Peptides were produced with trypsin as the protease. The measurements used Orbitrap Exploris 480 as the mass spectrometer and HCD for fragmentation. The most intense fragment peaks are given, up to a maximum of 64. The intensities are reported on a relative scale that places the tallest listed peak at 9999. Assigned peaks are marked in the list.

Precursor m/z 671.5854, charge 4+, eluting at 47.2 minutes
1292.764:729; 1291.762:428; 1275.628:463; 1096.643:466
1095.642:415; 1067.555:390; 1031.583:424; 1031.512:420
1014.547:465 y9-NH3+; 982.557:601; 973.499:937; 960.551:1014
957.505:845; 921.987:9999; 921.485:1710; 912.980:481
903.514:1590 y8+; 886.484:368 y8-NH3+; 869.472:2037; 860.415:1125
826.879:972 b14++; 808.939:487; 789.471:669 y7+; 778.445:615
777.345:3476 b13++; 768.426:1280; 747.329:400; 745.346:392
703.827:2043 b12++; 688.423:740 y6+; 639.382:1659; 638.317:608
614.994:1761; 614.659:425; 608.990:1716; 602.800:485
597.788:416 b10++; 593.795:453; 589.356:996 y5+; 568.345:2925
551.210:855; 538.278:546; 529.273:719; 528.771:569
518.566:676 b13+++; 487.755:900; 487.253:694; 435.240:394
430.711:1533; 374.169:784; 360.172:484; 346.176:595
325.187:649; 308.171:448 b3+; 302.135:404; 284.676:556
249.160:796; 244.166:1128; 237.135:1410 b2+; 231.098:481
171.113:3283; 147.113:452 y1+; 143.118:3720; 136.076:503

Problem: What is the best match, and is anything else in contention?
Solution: VHAIQC(cam)DVRDPDM(ox)VQNTVSELIK
Assignment confidence: almost certain, 99%

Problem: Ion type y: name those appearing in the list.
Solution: y1, y5, y6, y7 and y8.

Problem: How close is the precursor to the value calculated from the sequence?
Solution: theoretical_mz=671.5849; error=+0.7 ppm.